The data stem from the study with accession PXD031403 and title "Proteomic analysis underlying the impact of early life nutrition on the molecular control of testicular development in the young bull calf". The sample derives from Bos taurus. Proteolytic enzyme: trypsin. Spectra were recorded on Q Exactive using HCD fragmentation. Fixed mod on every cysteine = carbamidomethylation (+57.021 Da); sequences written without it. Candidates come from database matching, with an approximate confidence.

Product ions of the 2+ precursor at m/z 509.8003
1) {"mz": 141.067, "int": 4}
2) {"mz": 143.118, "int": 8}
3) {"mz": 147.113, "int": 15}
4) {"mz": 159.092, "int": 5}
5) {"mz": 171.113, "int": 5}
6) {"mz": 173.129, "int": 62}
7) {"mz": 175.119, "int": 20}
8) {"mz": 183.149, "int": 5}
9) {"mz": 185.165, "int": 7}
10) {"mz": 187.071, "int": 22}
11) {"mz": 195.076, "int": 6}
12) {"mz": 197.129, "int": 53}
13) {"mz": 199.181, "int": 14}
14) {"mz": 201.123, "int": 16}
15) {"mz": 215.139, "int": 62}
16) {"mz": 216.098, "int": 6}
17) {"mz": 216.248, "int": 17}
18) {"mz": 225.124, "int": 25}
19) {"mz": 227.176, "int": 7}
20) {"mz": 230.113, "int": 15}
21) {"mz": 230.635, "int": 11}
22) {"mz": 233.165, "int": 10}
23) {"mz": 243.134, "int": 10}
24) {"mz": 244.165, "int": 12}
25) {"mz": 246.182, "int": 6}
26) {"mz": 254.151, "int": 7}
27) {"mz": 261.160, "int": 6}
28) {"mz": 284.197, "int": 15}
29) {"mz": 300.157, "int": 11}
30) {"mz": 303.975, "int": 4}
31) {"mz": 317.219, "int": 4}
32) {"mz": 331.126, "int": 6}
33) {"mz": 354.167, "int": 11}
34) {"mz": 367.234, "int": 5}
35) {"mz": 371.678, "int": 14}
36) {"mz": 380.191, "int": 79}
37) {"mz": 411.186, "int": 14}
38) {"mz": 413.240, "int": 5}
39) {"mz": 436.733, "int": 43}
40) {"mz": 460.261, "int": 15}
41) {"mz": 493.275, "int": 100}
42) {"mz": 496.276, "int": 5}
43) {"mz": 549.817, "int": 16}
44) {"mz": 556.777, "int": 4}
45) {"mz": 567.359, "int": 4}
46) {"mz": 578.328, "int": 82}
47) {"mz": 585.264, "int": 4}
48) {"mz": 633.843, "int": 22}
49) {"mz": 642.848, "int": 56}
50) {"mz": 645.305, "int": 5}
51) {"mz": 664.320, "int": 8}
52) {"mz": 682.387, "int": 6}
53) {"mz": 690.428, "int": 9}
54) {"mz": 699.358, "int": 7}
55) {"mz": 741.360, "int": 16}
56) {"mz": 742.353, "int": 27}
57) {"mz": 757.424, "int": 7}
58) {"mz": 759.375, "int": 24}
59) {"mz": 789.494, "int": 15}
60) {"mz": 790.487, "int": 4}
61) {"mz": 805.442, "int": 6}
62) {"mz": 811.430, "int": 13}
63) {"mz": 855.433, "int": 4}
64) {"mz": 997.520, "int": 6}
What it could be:
1) TQVSVFLPK (0.90)
Mods: none; Molecular formula: C48H79N11O13; Precursor error: +0.2 ppm; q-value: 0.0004; From protein: Serpin family B member 9 (SERPINB9, F6Q447); Location: 300-308; Observed mass: 1017.586 Da; Residues the ladder does not order: T1-Q2, V3-L7
Peak identities: y1 = 147.113, y2 = 244.165, y7 = 789.494, b2 = 230.113, b7-H2O = 757.424
Another precursor seems to contribute: SLTNDWEDHLAVK (3+), giving b2 = 201.123, y2 = 246.182, y3 = 317.219, y5 = 567.359, y6 = 682.387, y7 = 811.430